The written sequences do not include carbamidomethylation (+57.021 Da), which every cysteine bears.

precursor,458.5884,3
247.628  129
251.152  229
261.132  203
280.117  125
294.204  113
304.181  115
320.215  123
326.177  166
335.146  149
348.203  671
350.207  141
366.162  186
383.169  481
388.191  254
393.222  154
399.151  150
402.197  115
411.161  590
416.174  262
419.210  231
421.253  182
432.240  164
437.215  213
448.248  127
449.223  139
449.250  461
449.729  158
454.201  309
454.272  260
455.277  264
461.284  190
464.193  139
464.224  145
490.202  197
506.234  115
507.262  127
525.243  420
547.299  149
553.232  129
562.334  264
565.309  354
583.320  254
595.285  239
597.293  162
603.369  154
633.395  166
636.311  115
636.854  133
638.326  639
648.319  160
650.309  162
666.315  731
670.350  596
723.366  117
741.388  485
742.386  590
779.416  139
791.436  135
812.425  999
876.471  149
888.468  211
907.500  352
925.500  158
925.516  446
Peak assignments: 454.272 (y4); 583.320 (y5); 670.350 (y6); 741.388 (y7); 812.425 (y8); 925.516 (y9); 636.854 (y12^2); 449.250 (b4); 562.334 (b5); 791.436 (b8); 565.309 (y5-H2O); 907.500 (y9-H2O); 421.253 (a4); 348.203 (int PLH); 393.222 (int HIAA); 411.161 (int SEGH); 437.215 (int EGHL); 461.284 (int PLHI)
Suggested sequence: TPLHIAASEGHLK (0.99)
Modified residues: none
Chemical formula: C61H100N18O18
Precursor mass error: -2.1 ppm
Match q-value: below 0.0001
Neutral mass: 1372.743 Da
Residues the ladder does not order: P2-H4, G10-K13

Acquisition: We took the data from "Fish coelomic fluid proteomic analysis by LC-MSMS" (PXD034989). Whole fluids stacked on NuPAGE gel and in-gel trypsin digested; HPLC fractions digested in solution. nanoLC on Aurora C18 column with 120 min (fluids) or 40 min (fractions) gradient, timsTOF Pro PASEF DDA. Enzyme used for proteolysis: trypsin. What were the spectra measured on? timsTOF Pro.